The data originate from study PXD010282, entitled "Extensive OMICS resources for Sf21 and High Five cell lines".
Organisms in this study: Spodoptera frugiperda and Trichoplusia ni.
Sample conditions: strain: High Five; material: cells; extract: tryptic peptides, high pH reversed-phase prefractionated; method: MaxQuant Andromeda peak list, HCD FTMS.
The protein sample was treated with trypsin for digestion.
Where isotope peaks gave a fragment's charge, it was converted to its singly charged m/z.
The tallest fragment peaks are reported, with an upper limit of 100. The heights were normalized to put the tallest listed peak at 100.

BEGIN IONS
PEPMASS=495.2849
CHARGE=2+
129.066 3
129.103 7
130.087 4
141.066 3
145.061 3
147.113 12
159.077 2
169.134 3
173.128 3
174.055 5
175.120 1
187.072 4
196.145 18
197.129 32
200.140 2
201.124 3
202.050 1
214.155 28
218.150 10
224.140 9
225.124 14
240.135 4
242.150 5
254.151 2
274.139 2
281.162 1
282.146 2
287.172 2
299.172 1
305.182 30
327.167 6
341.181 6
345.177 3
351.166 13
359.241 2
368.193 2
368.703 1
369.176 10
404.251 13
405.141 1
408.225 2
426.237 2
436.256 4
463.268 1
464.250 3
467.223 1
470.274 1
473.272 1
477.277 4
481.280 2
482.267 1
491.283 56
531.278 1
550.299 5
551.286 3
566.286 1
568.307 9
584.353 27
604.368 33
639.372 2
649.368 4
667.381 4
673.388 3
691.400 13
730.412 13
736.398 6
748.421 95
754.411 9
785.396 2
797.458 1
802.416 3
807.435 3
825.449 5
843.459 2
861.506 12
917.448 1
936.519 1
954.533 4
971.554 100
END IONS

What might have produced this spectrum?
* QLGSLSVSAK: almost certain

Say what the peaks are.
748.421 y_8, 491.283 y_5, 604.368 y_6, 305.182 y_3, 214.155 a_2, 225.124 b_2-NH3, 691.400 y_7, 730.412 y_8-H2O, 404.251 y_4, 147.113 y_1, 861.506 y_9, 369.176 b_4-NH3, 218.150 y_2, 224.140 b_2-H2O, 754.411 b_8-H2O, 568.307 b_6-H2O, 129.103 y_1-H2O, 242.150 b_2, 825.449 b_9-H2O, 130.087 y_1-NH3, 667.381 b_7-H2O, 145.061 int GS, 141.066 int SA-H2O, 673.388 y_7-H2O, 201.124 y_2-NH3, 345.177 int GSLS, 282.146 b_3-NH3, 481.280 b_5-H2O, 368.193 b_4-H2O, 159.077 int SA, 843.459 b_9, 200.140 y_2-H2O, 287.172 y_3-H2O, 274.139 int SVS, 281.162 b_3-H2O, 473.272 y_5-H2O, 299.172 b_3, 482.267 b_5-NH3

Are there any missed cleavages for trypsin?
Zero missed sites.

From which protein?
Maternal protein exuperantia (LOC113506357, A0A7E5WWX7, Trichoplusia ni), residues 320 to 329.

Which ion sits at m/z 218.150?
The peak at m/z 218.150 comes from y_2, that is, the last 2 residues (AK), charge 1+.

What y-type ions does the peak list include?
y1, y2, y3, y4, y5, y6, y7, y8 and y9.